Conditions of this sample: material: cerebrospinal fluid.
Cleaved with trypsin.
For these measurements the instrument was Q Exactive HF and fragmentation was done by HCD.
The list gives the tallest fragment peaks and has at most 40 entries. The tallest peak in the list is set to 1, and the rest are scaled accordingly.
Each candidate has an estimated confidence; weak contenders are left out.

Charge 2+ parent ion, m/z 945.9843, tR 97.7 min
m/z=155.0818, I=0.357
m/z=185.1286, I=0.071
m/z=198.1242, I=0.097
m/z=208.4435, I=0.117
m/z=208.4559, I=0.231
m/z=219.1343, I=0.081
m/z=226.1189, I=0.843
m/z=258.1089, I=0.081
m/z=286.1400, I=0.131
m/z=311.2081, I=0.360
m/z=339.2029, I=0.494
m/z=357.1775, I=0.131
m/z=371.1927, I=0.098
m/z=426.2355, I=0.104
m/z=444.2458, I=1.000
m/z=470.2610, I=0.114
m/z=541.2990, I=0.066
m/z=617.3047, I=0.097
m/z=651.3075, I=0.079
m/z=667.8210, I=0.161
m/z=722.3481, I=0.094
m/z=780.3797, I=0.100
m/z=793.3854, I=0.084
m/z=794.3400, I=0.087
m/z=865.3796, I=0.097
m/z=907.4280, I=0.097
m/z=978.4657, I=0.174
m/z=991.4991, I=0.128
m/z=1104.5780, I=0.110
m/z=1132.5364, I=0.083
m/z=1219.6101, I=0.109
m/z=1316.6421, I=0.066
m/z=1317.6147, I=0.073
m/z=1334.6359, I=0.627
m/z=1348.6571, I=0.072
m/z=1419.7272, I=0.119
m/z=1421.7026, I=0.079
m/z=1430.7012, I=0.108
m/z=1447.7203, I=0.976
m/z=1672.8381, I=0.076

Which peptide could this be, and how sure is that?
VADALANAAGHLDDLPGALS
Assignment confidence: 99%

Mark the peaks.
444.2458: y5; 1447.7203: b15; 226.1189: int PGA; 1334.6359: b14; 339.2029: int LPGA; 155.0818: int PG; 667.8210: b14 2+; 286.1400: b3; 357.1775: b4; 991.4991: b11; 1419.7272: a15; 470.2610: b5; 1104.5780: b12; 1219.6101: b13; 1430.7012: b15-NH3; 426.2355: y5-H2O; 371.1927: int ADAL; 219.1343: y2; 258.1089: int ADA; 1421.7026: y15; 1672.8381: b18; 1317.6147: b14-NH3; 185.1286: int AL; 541.2990: b6

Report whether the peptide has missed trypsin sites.
No missed sites.

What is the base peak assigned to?
At m/z 444.2458: y5, corresponding to the last 5 residues (PGALS), charge 1+.

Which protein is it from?
Alpha globin 1 (Hba-a1, Q91VB8), residues 63 to 82 (other genes whose proteins hold it: 5).